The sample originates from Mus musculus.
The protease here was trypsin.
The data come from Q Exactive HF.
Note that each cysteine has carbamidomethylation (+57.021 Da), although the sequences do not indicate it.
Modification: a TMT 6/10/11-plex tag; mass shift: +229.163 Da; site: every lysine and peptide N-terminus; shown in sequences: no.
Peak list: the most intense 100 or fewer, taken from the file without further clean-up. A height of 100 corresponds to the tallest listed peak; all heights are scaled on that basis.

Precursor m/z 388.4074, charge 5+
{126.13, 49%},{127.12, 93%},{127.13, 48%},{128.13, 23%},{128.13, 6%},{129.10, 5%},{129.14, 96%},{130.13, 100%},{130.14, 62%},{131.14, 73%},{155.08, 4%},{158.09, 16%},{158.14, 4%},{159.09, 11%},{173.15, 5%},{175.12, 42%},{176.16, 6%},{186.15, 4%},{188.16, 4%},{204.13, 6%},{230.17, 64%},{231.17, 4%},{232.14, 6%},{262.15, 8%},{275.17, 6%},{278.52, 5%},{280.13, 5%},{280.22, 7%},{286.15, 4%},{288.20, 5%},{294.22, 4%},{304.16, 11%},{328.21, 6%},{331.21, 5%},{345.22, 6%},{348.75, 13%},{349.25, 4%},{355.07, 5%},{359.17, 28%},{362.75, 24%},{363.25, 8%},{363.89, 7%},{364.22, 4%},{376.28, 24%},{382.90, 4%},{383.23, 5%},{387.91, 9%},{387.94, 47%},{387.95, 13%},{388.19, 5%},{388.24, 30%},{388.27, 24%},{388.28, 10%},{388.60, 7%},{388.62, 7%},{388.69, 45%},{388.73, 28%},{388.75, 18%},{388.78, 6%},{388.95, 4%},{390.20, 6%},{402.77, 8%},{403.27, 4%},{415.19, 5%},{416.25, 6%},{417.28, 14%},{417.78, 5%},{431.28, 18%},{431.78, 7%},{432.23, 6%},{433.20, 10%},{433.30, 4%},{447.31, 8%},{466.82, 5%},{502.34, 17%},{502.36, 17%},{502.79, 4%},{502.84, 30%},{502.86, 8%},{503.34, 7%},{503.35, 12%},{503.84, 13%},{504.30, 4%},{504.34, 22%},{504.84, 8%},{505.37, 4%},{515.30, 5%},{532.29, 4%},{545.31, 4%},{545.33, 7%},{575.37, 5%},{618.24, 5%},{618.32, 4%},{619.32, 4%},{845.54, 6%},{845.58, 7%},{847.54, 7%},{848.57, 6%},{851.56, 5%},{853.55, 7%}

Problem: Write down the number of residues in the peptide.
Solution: 12 amino acid residues.

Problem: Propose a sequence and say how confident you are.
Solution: KHHLDGETEEER
Reliability: 99%
Other possibilities: n/a

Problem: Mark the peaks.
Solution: tag reporter (126.13); tag reporter (127.12); tag reporter (127.13); tag reporter (128.13); tag reporter (128.13); tag reporter (129.14); tag reporter (130.13); tag reporter (130.14); tag reporter (131.14); y1-NH3 (158.09); y1 (175.12); cleaved tag (230.17); cleaved tag M+1 (231.17); y2-H2O (286.15); b1^2+ (294.22); y2 (304.16); b2^2+ (362.75); b2^2+ M+1 (363.25); b5^3+ (363.89); b5^3+ M+1 (364.22); b6^3+ (382.90); b6^3+ M+1 (383.23); y3-H2O (415.19); b3^2+ (431.28); b3^2+ M+1 (431.78); y3 (433.20); b5^2+ (545.33)

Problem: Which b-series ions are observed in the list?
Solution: b1, b2, b3, b5 and b6.

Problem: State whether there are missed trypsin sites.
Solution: The chain stayed uncut after K1, which makes 1.

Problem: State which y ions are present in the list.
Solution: y1, y2 and y3.